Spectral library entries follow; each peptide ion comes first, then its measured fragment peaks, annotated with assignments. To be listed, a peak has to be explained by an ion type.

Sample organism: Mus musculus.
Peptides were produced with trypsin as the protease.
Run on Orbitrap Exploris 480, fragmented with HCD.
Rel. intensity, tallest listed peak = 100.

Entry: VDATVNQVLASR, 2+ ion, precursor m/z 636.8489
175.119 30 y(1)
187.109 100 a(2)
215.104 48 b(2)
286.141 14 b(3)
333.189 12 y(3)
369.173 21 b(4)-H2O
446.274 22 y(4)
545.341 17 y(5)
673.400 16 y(6)
787.443 78 y(7)
886.506 37 y(8)
987.549 27 y(9)
How sure: 99%

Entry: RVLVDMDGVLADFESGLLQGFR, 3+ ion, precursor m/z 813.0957
120.081 100 b(2)-NH3^2
171.113 15 internal GL
175.119 27 y(1)
242.149 25 internal LQ
300.156 17 internal LAD
379.206 20 y(3)
507.263 19 y(4)
583.355 18 b(5)
620.349 18 y(5)
790.460 25 y(7)
829.418 12 b(7)
877.492 44 y(8)
886.451 47 b(8)
957.517 18 a(9)
985.507 70 b(9)
1006.528 27 y(9)
1098.595 13 b(10)
1153.610 23 y(10)
1268.635 22 y(11)
1284.662 28 b(12)
1339.673 17 y(12)
How sure: 90%